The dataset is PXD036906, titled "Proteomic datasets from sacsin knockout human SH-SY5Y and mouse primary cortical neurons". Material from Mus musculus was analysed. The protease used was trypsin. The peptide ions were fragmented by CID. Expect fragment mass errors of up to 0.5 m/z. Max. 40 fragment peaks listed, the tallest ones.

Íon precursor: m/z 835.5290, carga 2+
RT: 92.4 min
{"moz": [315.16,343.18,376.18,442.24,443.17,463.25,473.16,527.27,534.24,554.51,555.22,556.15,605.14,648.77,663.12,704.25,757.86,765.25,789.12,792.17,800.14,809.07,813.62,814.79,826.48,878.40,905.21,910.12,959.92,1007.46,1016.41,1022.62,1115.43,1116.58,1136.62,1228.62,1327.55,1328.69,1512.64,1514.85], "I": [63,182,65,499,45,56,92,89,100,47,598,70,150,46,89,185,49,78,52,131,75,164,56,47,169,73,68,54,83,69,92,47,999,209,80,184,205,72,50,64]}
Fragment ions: 376.18 is y1 +K[TMT6plex], 463.25 is y2 +S, 534.24 is y3 +A, 663.12 is y4 +E, 792.17 is y5 +E, 905.21 is y6 +I, 1115.43 is y8 +PL, 1228.62 is y9 +I, 1327.55 is y10 +V, 343.18 is b1 +[TMT6plex]-I, 442.24 is b2 +V, 555.22 is b3 +I, 765.25 is b5 +PL, 878.40 is b6 +I, 1007.46 is b7 +E, 1136.62 is b8 +E, 315.16 is a1, 527.27 is a3, 826.48 is p-H2O++, 443.17 is b2 isotope, 556.15 is b3 isotope, 1116.58 is y8 isotope, 1328.69 is y10 isotope
Putative peptide: [TMT6plex]-IVIPLIEEASK[TMT6plex] (99%)
Modified residues: a TMT 6/10/11-plex tag on the N-terminus and a TMT 6/10/11-plex tag on K11 | Molecular formula: C72[13C]8H138N14[15N]2O21 | Calculated mass: 1669.0432 Da | Matched intensity: 76% | Backbone bonds with an ion: 9 of 10 | From protein: Dual specificity calcium/calmodulin-dependent 3',5'-cyclic nucleotide phosphodiesterase 1A (Pde1a, Q61481) | Neutral mass: 1669.043 Da